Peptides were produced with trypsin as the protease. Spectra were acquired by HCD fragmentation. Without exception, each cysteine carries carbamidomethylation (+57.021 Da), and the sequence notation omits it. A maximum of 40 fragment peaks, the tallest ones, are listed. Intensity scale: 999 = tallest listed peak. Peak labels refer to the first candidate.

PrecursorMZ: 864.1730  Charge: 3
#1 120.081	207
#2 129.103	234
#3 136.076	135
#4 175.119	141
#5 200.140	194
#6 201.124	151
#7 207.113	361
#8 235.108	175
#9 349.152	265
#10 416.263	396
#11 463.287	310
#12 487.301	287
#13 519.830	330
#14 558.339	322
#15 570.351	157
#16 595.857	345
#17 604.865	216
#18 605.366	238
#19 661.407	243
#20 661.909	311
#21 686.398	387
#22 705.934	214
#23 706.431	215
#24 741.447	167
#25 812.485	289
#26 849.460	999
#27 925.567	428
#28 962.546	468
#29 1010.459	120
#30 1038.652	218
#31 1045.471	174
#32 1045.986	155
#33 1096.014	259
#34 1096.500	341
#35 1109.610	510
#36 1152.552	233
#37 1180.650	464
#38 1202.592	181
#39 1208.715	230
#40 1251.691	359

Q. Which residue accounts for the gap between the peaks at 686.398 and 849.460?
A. Difference 163.062, in line with tyrosine (Y) (residue mass 163.063).

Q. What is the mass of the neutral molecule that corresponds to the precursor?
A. Mass (neutral) 2589.497 Da, computed as (m/z − 1.00728) × 3.

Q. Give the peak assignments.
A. 175.119 (y1), 416.263 (y4), 487.301 (y5), 558.339 (y6), 686.398 (y7), 849.460 (y8), 962.546 (y9), 1109.610 (y10), 1180.650 (y11), 1251.691 (y12), 741.447 (b6), 812.485 (b7), 925.567 (b8), 463.287 (b8(2+)), 1038.652 (b9), 519.830 (b9(2+)), 570.351 (b10(2+)), 705.934 (b13(2+)), 1208.715 (b23(2+)), 604.865 (b11-H2O(2+)), 661.407 (b12-H2O(2+)), 201.124 (internal-SL), 120.081 (immonium F), 136.076 (immonium Y), 605.366 (b11-H2O(2+) iso1), 661.909 (b12-H2O(2+) iso1), 706.431 (b13(2+) iso1)

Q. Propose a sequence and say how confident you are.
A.
- RTLWALALLTSLAAFLYQAAGLAR (confidence 0.99)

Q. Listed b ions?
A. b6, b7, b8, b9, b10, b13 and b23.

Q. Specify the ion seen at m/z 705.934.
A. The ion at m/z 705.934 is b13(2+), corresponding to the first 13 residues (RTLWALALLTSLA), charge 2+.

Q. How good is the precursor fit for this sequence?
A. Compared with the calculated m/z (864.1671), the error amounts to +6.8 ppm.

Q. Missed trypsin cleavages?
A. missed=1; after R1.